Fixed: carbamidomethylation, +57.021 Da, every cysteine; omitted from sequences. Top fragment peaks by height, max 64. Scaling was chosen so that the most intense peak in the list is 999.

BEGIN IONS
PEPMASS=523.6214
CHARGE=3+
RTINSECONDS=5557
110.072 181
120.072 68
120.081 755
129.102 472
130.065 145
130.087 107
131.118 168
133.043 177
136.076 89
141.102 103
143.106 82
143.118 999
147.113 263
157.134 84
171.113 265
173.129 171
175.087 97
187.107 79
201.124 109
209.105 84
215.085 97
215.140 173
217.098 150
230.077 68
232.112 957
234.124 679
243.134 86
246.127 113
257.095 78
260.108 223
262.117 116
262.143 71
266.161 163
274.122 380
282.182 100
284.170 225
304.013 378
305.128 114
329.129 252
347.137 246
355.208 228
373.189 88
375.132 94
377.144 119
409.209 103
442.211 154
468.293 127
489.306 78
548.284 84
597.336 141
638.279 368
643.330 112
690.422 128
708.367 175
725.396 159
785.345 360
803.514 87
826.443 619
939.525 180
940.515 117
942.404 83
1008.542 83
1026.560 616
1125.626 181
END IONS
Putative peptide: GLICVSITQELAHK
Posterior probability: 0.99
Modified residues: only the fixed ones
Elemental formula: C68H117N19O21S
Intensity explained: 44%
Protein match: 3,4-dihydroxy-2-butanone 4-phosphate synthase (ribB, A0AAI8MLT9)
Position in protein: 54-67
Species: Helicobacter cinaedi
Observed mass: 1567.842 Da
Annotated peaks: 110.072 -> imm(H) | 129.102 -> y1-H2O | 130.087 -> y1-NH3 | 133.043 -> imm(C(cam)) | 143.118 -> a2 | 147.113 -> y1 | 171.113 -> b2 | 266.161 -> y2-H2O | 284.170 -> y2 | 329.129 -> CVS-H2O internal | 347.137 -> CVS internal | 355.208 -> y3 | 373.189 -> ICV internal | 468.293 -> y4 | 597.336 -> y5 | 643.330 -> y11++ | 708.367 -> y6-NH3 | 725.396 -> y6 | 826.443 -> y7 | 939.525 -> y8 | 1008.542 -> y9-H2O | 1026.560 -> y9 | 1125.626 -> y10

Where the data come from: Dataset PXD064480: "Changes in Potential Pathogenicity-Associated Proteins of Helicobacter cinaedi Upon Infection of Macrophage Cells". Source species: Helicobacter cinaedi CCUG 18818 = ATCC BAA-847. Sample conditions: strain: ATCC BAA-847. Proteolysis was carried out with trypsin. Instrument used: Q Exactive HF.